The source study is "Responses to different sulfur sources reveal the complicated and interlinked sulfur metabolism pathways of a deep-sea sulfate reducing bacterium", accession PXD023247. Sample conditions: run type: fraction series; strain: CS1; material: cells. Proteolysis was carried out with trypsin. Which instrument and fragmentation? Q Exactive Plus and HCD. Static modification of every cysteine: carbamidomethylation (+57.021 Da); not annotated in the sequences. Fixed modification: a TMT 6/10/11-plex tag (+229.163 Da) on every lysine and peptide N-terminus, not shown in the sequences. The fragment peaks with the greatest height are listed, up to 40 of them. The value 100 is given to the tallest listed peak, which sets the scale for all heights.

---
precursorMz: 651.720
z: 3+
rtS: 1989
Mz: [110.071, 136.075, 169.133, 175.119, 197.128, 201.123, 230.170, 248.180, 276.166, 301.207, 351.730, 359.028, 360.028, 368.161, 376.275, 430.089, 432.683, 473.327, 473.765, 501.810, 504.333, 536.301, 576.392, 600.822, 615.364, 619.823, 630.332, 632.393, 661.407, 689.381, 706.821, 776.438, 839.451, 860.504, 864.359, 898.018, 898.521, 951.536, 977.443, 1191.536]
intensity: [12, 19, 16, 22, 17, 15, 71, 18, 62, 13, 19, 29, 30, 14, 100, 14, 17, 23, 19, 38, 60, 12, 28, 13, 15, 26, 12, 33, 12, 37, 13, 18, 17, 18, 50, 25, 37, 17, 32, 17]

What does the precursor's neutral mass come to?
Mass (neutral) 1952.138 Da, computed as (m/z − 1.00728) × 3.

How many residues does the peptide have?
The peptide is 11 residues long.

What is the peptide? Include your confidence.
1. ATGWKPYDVTK | secure, 99%

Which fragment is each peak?
imm Y (136.075); intact tag (230.170); b1 (301.207); y1 (376.275); b5²⁺ (501.810); y3 (576.392); b8²⁺ (689.381); y6 (951.536)

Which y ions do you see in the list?
y1, y3 and y6.

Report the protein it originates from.
CoB--CoM heterodisulfide reductase iron-sulfur subunit A family protein (DQK91_00235, A0A6P1ZKR0), residues 184 to 194.

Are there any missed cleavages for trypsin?
No missed cleavages.

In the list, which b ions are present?
b1, b5 and b8.